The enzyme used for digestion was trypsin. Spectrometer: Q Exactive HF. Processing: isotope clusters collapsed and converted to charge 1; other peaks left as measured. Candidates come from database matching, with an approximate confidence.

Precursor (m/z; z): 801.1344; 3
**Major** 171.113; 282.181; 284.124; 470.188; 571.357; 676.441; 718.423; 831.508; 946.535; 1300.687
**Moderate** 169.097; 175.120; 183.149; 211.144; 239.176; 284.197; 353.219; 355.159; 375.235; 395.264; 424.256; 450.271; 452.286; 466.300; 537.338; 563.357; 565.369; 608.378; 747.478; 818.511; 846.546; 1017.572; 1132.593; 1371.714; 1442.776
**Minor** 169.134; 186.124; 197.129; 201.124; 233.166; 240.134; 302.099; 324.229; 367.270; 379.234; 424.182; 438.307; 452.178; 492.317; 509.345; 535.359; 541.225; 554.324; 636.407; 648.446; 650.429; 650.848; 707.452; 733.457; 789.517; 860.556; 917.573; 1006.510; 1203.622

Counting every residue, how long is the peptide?
It has 24 residues.

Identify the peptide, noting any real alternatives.
AVLPLAPALLAAPADADIFPVSLR (prob. 0.98)

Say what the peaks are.
y12 1300.687, y5 571.357, y6 718.423, internal PLA 282.181, b2 171.113, y7 831.508, internal PADAD 470.188, y8 946.535, internal PAD 284.124, internal PALLA 466.300, y10 1132.593, internal PLAPAL 563.357, internal PALLAA 537.338, y9 1017.572, internal LPLA 395.264, internal AP 169.097, b3 284.197, b6 565.369, b9 846.546, internal LP 211.144, internal APAD 355.159, internal LAPA 353.219, y13 1371.714, y3 375.235, internal LP-CO 183.149, y14 1442.776, internal PLAPA 450.271, y1 175.120, internal PLAP 379.234, y12^2 650.848, internal LPL 324.229, internal APA 240.134, b8 733.457, internal PV-CO 169.134, y5-NH3 554.324, internal SL 201.124, internal PV 197.129, internal DAD 302.099

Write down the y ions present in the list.
y1, y3, y5, y6, y7, y8, y9, y10, y12, y13 and y14.